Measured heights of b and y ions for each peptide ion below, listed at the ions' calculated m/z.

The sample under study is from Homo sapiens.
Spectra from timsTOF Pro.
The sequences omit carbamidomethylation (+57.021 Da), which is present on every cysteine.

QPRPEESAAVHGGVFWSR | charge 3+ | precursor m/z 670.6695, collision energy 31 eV
[
473.238 ... 28 "y8++"
522.772 ... 58 "y9++"
533.270 ... 67 "b10++"
601.799 ... 77 "b11++"
658.821 ... 100 "b13++"
751.389 ... 84 "y6"
808.410 ... 45 "y7"
918.445 ... 89 "b17++"
945.469 ... 61 "y8"
966.464 ... 54 "b9"
1044.537 ... 21 "y9"
1065.532 ... 25 "b10"
]

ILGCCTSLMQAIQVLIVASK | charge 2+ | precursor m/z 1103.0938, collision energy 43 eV
[
305.182 ... 87 "y3"
404.250 ... 43 "y4"
517.334 ... 57 "y5"
630.419 ... 70 "y6"
729.487 ... 30 "y7"
905.422 ... 100 "b8"
1169.725 ... 55 "y11"
1235.558 ... 45 "b11"
1348.642 ... 28 "b12"
]

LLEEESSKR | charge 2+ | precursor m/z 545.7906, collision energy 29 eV
[
227.175 ... 20 "b2"
356.218 ... 32 "b3"
390.246 ... 10 "y3"
477.278 ... 36 "y4"
485.261 ... 18 "b4"
606.321 ... 29 "y5"
701.335 ... 20 "b6"
735.363 ... 100 "y6"
864.406 ... 54 "y7"
977.490 ... 25 "y8"
]

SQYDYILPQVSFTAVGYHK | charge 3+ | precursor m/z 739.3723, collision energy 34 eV
[
216.098 ... 29 "b2"
284.172 ... 41 "y2"
379.161 ... 70 "b3"
447.235 ... 74 "y3"
461.743 ... 100 "y8++"
494.188 ... 81 "b4"
504.257 ... 35 "y4"
505.259 ... 60 "y9++"
603.325 ... 55 "y5"
657.251 ... 12 "b5"
667.349 ... 94 "y12++"
674.362 ... 74 "y6"
723.891 ... 71 "y13++"
770.336 ... 63 "b6"
775.410 ... 35 "y7"
780.433 ... 10 "y14++"
883.420 ... 41 "b7"
919.478 ... 47 "y16++"
922.478 ... 53 "y8"
1009.510 ... 94 "y9"
1108.531 ... 69 "b9"
1108.579 ... 20 "y10"
1236.637 ... 52 "y11"
1333.690 ... 58 "y12"
]

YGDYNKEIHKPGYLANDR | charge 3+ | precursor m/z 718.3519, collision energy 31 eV
[
404.189 ... 36 "y3"
453.227 ... 41 "y8++"
475.226 ... 36 "y4"
517.275 ... 9 "y9++"
560.757 ... 17 "b9++"
588.310 ... 23 "y5"
613.225 ... 9 "b5"
624.804 ... 100 "b10++"
642.346 ... 21 "y11++"
673.330 ... 16 "b11++"
706.868 ... 36 "y12++"
741.320 ... 4 "b6"
751.373 ... 15 "y6"
770.915 ... 13 "y13++"
783.373 ... 24 "b13++"
808.395 ... 24 "y7"
827.937 ... 18 "y14++"
870.363 ... 40 "b7"
905.448 ... 57 "y8"
909.468 ... 37 "y15++"
966.982 ... 27 "y16++"
983.447 ... 24 "b8"
989.968 ... 16 "b17++"
1033.542 ... 9 "y9"
1120.506 ... 16 "b9"
1248.601 ... 16 "b10"
]

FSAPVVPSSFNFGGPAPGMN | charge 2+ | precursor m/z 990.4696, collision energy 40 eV
[
264.101 ... 94 "y2"
403.198 ... 31 "b4"
418.175 ... 100 "y4"
502.266 ... 55 "b5"
586.265 ... 59 "y6"
601.334 ... 84 "b6"
643.287 ... 42 "y7"
700.308 ... 53 "y8"
847.377 ... 84 "y9"
872.451 ... 19 "b9"
961.420 ... 23 "y10"
1108.488 ... 33 "y11"
1133.563 ... 41 "b11"
1337.652 ... 22 "b13"
1379.605 ... 34 "y14"
1394.674 ... 34 "b14"
1478.673 ... 16 "y15"
1562.764 ... 9 "b16"
]

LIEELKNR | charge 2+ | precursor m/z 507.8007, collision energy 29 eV
[
227.175 ... 37 "b2"
289.162 ... 40 "y2"
356.218 ... 32 "b3"
417.257 ... 40 "y3"
485.261 ... 29 "b4"
530.341 ... 50 "y4"
788.426 ... 100 "y6"
901.510 ... 37 "y7"
]

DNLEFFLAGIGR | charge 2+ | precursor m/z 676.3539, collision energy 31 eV
[
230.077 ... 43 "b2"
343.161 ... 84 "b3"
345.224 ... 50 "y3"
402.246 ... 100 "y4"
472.204 ... 27 "b4"
473.283 ... 33 "y5"
586.367 ... 8 "y6"
733.436 ... 50 "y7"
879.425 ... 9 "b7"
880.504 ... 41 "y8"
1007.483 ... 37 "b9"
1009.547 ... 57 "y9"
1122.631 ... 40 "y10"
]

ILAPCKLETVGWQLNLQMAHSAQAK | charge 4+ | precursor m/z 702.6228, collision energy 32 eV
[
227.175 ... 42 "b2"
298.213 ... 33 "b3"
563.320 ... 100 "b10++"
599.803 ... 57 "y11++"
641.337 ... 43 "y6"
656.346 ... 26 "y12++"
712.374 ... 52 "y7"
891.459 ... 79 "y16++"
941.983 ... 12 "y17++"
971.473 ... 47 "y9"
1198.600 ... 47 "y11"
1255.636 ... 39 "y22++"
]

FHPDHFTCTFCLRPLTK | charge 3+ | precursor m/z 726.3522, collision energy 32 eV
[
285.135 ... 100 "b2"
441.698 ... 57 "b7++"
458.297 ... 47 "y4"
497.214 ... 28 "b4"
648.334 ... 28 "y10++"
698.857 ... 90 "y11++"
727.482 ... 57 "y6"
840.921 ... 54 "y13++"
887.513 ... 14 "y7"
946.961 ... 69 "y15++"
1034.582 ... 15 "y8"
1295.660 ... 28 "y10"
]

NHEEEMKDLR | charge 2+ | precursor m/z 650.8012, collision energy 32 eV
[
252.109 ... 22 "b2"
288.203 ... 97 "y2"
381.152 ... 56 "b3"
403.230 ... 22 "y3"
510.194 ... 49 "b4"
531.325 ... 25 "y4"
639.237 ... 52 "b5"
662.365 ... 27 "y5"
770.277 ... 36 "b6"
791.408 ... 34 "y6"
898.372 ... 56 "b7"
920.451 ... 36 "y7"
1013.399 ... 20 "b8"
1049.493 ... 100 "y8"
1126.483 ... 10 "b9"
]

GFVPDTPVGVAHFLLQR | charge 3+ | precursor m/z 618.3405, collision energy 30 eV
[
304.166 ... 30 "b3"
520.804 ... 62 "y9++"
529.346 ... 61 "y4"
570.338 ... 100 "y10++"
618.864 ... 80 "y11++"
669.388 ... 64 "y12++"
676.414 ... 20 "y5"
726.902 ... 53 "y13++"
775.428 ... 28 "y14++"
775.922 ... 91 "b15++"
813.473 ... 85 "y6"
884.510 ... 24 "y7"
983.578 ... 28 "y8"
1040.600 ... 34 "y9"
1236.721 ... 11 "y11"
]